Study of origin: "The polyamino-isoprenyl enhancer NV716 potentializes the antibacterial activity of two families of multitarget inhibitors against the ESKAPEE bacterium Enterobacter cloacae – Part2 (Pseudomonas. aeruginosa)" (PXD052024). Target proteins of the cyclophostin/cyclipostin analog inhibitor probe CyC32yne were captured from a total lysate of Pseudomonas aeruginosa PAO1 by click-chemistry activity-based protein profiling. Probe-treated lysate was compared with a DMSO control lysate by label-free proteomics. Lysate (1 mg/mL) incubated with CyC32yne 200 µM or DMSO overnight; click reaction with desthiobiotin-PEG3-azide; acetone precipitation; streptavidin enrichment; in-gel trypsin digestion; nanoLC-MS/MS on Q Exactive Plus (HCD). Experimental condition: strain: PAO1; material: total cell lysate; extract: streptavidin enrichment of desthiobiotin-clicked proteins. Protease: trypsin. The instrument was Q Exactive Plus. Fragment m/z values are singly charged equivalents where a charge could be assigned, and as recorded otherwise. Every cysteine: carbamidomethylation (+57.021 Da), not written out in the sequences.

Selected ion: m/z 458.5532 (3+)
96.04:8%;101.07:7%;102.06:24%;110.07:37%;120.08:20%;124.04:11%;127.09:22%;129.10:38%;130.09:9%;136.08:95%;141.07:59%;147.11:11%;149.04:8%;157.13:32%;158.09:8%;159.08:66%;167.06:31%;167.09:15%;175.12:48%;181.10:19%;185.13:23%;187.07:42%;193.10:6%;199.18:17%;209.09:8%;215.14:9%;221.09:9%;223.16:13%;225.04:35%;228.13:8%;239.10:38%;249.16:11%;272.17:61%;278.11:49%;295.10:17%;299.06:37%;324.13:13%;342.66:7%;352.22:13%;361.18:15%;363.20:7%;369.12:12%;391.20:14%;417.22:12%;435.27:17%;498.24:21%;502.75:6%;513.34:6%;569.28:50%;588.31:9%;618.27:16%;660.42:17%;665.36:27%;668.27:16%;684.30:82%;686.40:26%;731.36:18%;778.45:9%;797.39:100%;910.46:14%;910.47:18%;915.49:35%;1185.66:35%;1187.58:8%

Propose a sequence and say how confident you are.
GEGGYLIN[Deamidated]AHGER [99%]

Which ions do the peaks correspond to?
175.12 = y1 | 361.18 = y3 | 181.10 = y3(2+) | 498.24 = y4 | 569.28 = y5 | 684.30 = y6 | 342.66 = y6(2+) | 797.39 = y7 | 910.47 = y8 | 1187.58 = y11 | 187.07 = b2 | 158.09 = y1-NH3 | 159.08 = a2 | 278.11 = int. GGY | 324.13 = int. N[Deamidated]AH | 391.20 = int. GGYL | 102.06 = imm. E | 110.07 = imm. H | 136.08 = imm. Y

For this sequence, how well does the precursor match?
A theoretical m/z of 458.5530 puts the error at +0.5 ppm.